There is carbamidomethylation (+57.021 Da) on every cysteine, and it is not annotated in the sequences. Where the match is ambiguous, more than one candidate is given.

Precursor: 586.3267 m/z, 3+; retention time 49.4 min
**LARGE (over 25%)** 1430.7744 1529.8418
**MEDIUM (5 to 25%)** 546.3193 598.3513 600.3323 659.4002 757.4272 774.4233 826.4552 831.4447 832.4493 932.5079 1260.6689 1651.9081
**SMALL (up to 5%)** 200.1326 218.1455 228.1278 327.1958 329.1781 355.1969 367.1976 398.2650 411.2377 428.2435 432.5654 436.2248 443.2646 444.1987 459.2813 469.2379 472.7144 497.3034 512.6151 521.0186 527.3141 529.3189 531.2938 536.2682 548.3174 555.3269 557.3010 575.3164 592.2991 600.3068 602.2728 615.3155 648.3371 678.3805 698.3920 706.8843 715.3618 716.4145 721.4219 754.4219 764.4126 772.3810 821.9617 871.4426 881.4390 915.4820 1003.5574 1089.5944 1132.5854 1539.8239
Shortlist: {"NIVGIKEATGDLSQIAK": 0.99}
Modified residues: none
Theoretical neutral mass: 1755.9731 Da
Precursor error: -8.4 ppm
Cleavages seen: 12 of 16
Precursor neutral mass: 1755.958 Da
Residues whose order the peaks leave open: G4-I5, E7-A8, Q14-I15, A16-K17
Matched peaks:
- 218.1455: y2+
- 459.2813: y4+
- 546.3193: y5+
- 659.4002: y6+
- 774.4233: y7+
- 831.4447: y8+
- 932.5079: y9+
- 1132.5854: y11+
- 1260.6689: y12+
- 1430.7744: y14+
- 1529.8418: y15+
- 821.9617: y16++
- 228.1278: b2+
- 327.1958: b3+
- 497.3034: b5+
- 1539.8239: b15+
- 915.4820: y9-NH3+
- 678.3805: y13-H2O++
- 706.8843: y14-H2O++
- 367.1976: b4-NH3+
- 329.1781: internal-KEA
- 428.2435: internal-GIKE
- 832.4493: y8+ isotope

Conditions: Cleaved with trypsin.